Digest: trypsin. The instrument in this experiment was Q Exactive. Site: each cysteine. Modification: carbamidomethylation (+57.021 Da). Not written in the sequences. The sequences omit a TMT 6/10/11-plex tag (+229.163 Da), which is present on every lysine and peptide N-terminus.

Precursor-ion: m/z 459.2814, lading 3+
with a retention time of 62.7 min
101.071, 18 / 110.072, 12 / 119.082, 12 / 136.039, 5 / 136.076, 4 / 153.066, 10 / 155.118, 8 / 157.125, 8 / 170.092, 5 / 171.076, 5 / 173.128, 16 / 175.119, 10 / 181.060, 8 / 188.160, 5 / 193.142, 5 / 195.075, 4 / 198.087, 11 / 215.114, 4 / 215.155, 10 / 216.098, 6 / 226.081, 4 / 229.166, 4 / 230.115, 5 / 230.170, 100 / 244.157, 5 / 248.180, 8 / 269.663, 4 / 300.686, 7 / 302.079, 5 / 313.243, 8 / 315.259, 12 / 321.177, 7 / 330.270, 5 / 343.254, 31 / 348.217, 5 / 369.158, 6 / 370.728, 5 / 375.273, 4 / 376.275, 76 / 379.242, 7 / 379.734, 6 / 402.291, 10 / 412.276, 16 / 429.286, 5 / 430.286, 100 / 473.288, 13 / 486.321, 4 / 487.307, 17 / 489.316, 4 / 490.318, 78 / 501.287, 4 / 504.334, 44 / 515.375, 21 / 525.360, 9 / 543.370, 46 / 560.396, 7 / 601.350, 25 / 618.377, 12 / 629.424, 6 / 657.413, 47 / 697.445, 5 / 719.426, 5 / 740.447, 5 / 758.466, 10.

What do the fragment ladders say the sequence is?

The neutral mass of the precursor (m/z 459.2814, 3+) is 1374.822 Da.

Series: y; read from: C-terminus; start: water plus a proton (19.018):
y1 376.275: +357.257 = K(+229.16)
y2 490.318: +114.043 = N
y3 618.377: +128.059 = Q
y4 719.426: +101.049 = T
What remains between the final y ion and the whole peptide (MH+)? 656.40 = an open gap

Beginning at a proton (1.007), read the b ions from the N-terminus:
b1 343.254: +342.247 = L/I with the terminal +229.16
b2 430.286: +87.032 = S
b3 543.370: +113.084 = L/I
b4 657.413: +114.043 = N
b5 758.466: +101.053 = T
Going from the last b ion to the whole peptide (MH+ minus water): 599.35 = an open gap

Result: LSINTQNK, 1374.824 Da (calculated). Caveat: nothing in these steps tells L from I.

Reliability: secure, 99%
Explained peaks: y1+ = 376.275, y2+ = 490.318, y3+ = 618.377, y4+ = 719.426, b1+ = 343.254, b2+ = 430.286, b3+ = 543.370, b4+ = 657.413, b5+ = 758.466, y2-NH3+ = 473.288, y3-NH3+ = 601.350, b2-H2O+ = 412.276, b3-H2O+ = 525.360, b5-H2O+ = 740.447, a1+ = 315.259, a2+ = 402.291, a3+ = 515.375, int. NT-H2O = 198.087, int. NT = 216.098, int. TQ = 230.115, imm Q = 101.071, intact tag = 230.170